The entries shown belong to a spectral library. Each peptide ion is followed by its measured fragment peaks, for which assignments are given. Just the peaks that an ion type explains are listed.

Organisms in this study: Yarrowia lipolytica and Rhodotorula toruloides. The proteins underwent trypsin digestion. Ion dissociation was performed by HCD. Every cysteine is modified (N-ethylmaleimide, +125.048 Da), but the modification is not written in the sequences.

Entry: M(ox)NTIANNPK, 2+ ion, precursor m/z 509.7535
198.09 ... 116 "b2-CH4SO"; 244.17 ... 269 "y2"; 245.06 ... 166 "b2-NH3"
262.08 ... 586 "b2"; 345.12 ... 175 "b3-H2O"; 358.21 ... 99 "y3"
363.13 ... 205 "b3"; 370.21 ... 93 "y7-H2O^2+"; 458.21 ... 81 "b4-H2O"
472.25 ... 207 "y4"; 477.75 ... 354 "precursor-CH4SO^2+"; 500.75 ... 486 "precursor-H2O^2+"
501.24 ... 400 "precursor-NH3^2+"; 543.29 ... 999 "y5"; 656.37 ... 855 "y6"
739.41 ... 411 "y7-H2O"; 757.42 ... 575 "y7"; 871.46 ... 205 "y8"
Certainty: very high

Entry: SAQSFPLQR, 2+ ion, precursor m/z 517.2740
120.08 ... 127 "F immonium"; 131.08 ... 219 "a2"; 159.08 ... 191 "b2"
175.12 ... 197 "y1"; 216.10 ... 50 "internal-QS"; 257.16 ... 145 "y4^2+"
287.14 ... 89 "b3"; 303.18 ... 39 "y2"; 330.69 ... 57 "y5^2+"
356.16 ... 98 "b4-H2O"; 374.17 ... 61 "b4"; 416.26 ... 33 "y3"
429.24 ... 468 "y7-H2O^2+"; 429.73 ... 49 "y7-NH3^2+"; 438.24 ... 138 "y7^2+"
496.29 ... 33 "y4-NH3"; 503.22 ... 53 "b5-H2O"; 513.32 ... 999 "y4"
660.39 ... 417 "y5"; 747.42 ... 888 "y6"; 857.47 ... 45 "y7-H2O"
875.48 ... 246 "y7"
Certainty: very high

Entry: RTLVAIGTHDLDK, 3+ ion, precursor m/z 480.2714
110.07 ... 121 "H immonium"; 129.10 ... 653 "y1-H2O"; 130.09 ... 343 "y1-NH3"
147.11 ... 544 "y1"; 186.12 ... 151 "b3^2+"; 314.16 ... 127 "y5^2+"
371.24 ... 186 "b3"; 393.19 ... 169 "y7^2+"; 449.73 ... 97 "y8^2+"
470.31 ... 337 "b4"; 474.27 ... 399 "precursor-H2O^3+"; 490.25 ... 131 "y4"
513.35 ... 119 "a5"; 532.80 ... 254 "b10^2+"; 541.35 ... 999 "b5"
627.31 ... 164 "y5"; 646.85 ... 370 "b12^2+"; 654.43 ... 138 "b6"
711.45 ... 127 "b7"; 767.36 ... 109 "y7-H2O"; 785.38 ... 677 "y7"
812.50 ... 103 "b8"
Certainty: very high

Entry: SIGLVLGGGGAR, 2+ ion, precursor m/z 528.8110
173.13 ... 660 "a2"; 175.12 ... 153 "y1"; 201.12 ... 268 "b2"
258.14 ... 347 "b3"; 270.18 ... 115 "internal-GLV"; 343.23 ... 213 "a4"
353.22 ... 89 "b4-H2O"; 371.23 ... 200 "b4"; 417.22 ... 94 "y5"
452.29 ... 125 "b5-H2O"; 474.24 ... 744 "y6"; 587.32 ... 999 "y7"
686.39 ... 791 "y8"; 799.48 ... 83 "y9"; 856.50 ... 996 "y10"
Certainty: very high

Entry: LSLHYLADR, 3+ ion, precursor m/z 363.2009
110.07 ... 512 "H immonium"; 136.07 ... 86 "Y immonium"; 158.09 ... 31 "y1-NH3"
173.13 ... 294 "a2"; 175.12 ... 310 "y1"; 201.12 ... 42 "b2"
223.15 ... 34 "internal-LH-CO"; 249.16 ... 32 "internal-YL-CO"; 251.15 ... 102 "internal-LH"
273.13 ... 98 "internal-HY-CO"; 277.15 ... 27 "internal-YL"; 290.15 ... 32 "y2"
301.13 ... 130 "internal-HY"; 320.17 ... 145 "internal-SLH-H2O"; 338.18 ... 228 "internal-SLH"
344.16 ... 40 "y3-NH3"; 361.18 ... 185 "y3"; 378.69 ... 16 "y6-H2O^2+"
387.70 ... 956 "y6^2+"; 414.21 ... 46 "internal-LHY"; 423.27 ... 12 "a4"
444.24 ... 63 "y7^2+"; 451.26 ... 17 "b4"; 457.24 ... 16 "b8^2+"
474.27 ... 441 "y4"; 478.75 ... 16 "y8-H2O^2+"; 485.25 ... 16 "internal-HYLA"
487.76 ... 250 "y8^2+"; 501.24 ... 44 "internal-SLHY"; 614.33 ... 24 "b5"
619.32 ... 11 "y5-H2O"; 620.30 ... 25 "y5-NH3"; 637.33 ... 999 "y5"
757.37 ... 15 "y6-NH3"; 774.39 ... 273 "y6"
Certainty: very high

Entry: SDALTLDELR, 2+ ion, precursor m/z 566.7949
157.13 ... 45 "internal-AL-CO"; 159.08 ... 26 "internal-DA-CO"; 175.07 ... 63 "a2"
175.12 ... 54 "y1"; 185.13 ... 27 "internal-AL"; 187.07 ... 19 "internal-DA"
187.14 ... 15 "internal-LT-CO"; 201.12 ... 25 "internal-LD-CO"; 203.07 ... 249 "b2"
215.14 ... 26 "internal-LT"; 229.12 ... 18 "internal-LD"; 246.11 ... 28 "a3"
256.09 ... 14 "b3-H2O"; 268.17 ... 12 "internal-ALT-H2O"; 274.10 ... 539 "b3"
286.18 ... 17 "internal-ALT"; 288.20 ... 66 "y2"; 359.19 ... 53 "a4"
364.70 ... 12 "y6-H2O^2+"; 369.18 ... 16 "b4-H2O"; 387.19 ... 53 "b4"
417.25 ... 76 "y3"; 421.24 ... 27 "y7-H2O^2+"; 456.76 ... 96 "y8-H2O^2+"
470.22 ... 55 "b5-H2O"; 488.23 ... 43 "b5"; 514.27 ... 17 "y9-H2O^2+"
532.27 ... 200 "y4"; 557.79 ... 91 "precursor-H2O^2+"; 583.31 ... 20 "b6-H2O"
645.36 ... 374 "y5"; 728.39 ... 18 "y6-H2O"; 746.40 ... 999 "y6"
841.47 ... 31 "y7-H2O"; 859.49 ... 264 "y7"; 912.51 ... 22 "y8-H2O"
930.52 ... 187 "y8"
Certainty: very high